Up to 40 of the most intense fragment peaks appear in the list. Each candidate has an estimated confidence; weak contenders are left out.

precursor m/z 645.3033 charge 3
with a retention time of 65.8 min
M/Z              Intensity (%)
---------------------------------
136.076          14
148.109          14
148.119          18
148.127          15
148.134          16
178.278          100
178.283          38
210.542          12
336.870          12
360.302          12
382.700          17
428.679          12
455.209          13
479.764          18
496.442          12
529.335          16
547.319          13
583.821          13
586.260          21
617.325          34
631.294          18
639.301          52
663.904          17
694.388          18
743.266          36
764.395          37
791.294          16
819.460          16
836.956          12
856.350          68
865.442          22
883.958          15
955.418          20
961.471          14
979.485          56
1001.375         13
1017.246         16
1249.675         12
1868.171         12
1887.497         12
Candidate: THEMEDLVNTFENQVK
Reliability: 90%
Other contenders: none found
Calculated monoisotopic mass: 1932.8887 Da
Mass error: -0.3 ppm
Share of listed intensity explained: 41%
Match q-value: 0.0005
Protein match: Glycerol-3-phosphate dehydrogenase [NAD(P)+] (gpsA, P46919)
Residues: 330-345
Species: Bacillus subtilis
Measured neutral mass: 1932.888 Da
Annotation: 382.70 y6(2+); 428.68 b7(2+); 617.33 y5; 639.30 prec-H2O(3+); 743.27 b6; 764.40 y6; 856.35 b7; 865.44 y7; 955.42 b8; 961.47 y8-H2O; 979.49 y8

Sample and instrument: Sample species: Bacillus subtilis subsp. subtilis str. 168. Proteolysis: trypsin. What were the spectra measured on? Orbitrap Fusion Lumos.